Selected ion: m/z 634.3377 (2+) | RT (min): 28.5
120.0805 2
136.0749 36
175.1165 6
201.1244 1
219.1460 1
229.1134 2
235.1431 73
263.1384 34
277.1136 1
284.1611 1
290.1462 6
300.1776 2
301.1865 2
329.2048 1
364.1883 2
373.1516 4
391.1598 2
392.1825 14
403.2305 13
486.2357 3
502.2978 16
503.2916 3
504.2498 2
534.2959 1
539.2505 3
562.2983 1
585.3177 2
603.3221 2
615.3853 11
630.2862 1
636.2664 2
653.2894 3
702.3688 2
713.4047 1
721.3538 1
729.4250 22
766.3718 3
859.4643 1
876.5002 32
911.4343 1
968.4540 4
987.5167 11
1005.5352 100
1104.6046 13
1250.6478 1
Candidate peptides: {"YVEFNLVLDR": "confident"}
Modifications: none
Calculated monoisotopic mass: 1266.6608 Da
Mass error: +0.0 ppm
Explained intensity: 92%
Bonds covered: 9 of 9
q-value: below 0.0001
Order not fixed by the main ion series: none
Interpreted peaks: 175.1165 y1, 290.1462 y2, 403.2305 y3, 502.2978 y4, 615.3853 y5, 729.4250 y6, 876.5002 y7, 1005.5352 y8, 1104.6046 y9, 263.1384 b2, 392.1825 b3, 539.2505 b4, 653.2894 b5, 766.3718 b6, 859.4643 y7-NH3, 987.5167 y8-H2O, 636.2664 b5-NH3, 235.1431 a2, 364.1883 a3, 373.1516 internal EFN-H2O, 391.1598 internal EFN, 120.0805 imm(F), 136.0749 imm(Y)

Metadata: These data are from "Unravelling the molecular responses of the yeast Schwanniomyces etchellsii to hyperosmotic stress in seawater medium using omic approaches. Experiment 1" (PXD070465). Recorded for this sample: organism: Schwanniomyces etchellsii; strain: CECT 11406; material: yeast cells. Digest: trypsin. The instrument was TripleTOF 6600+.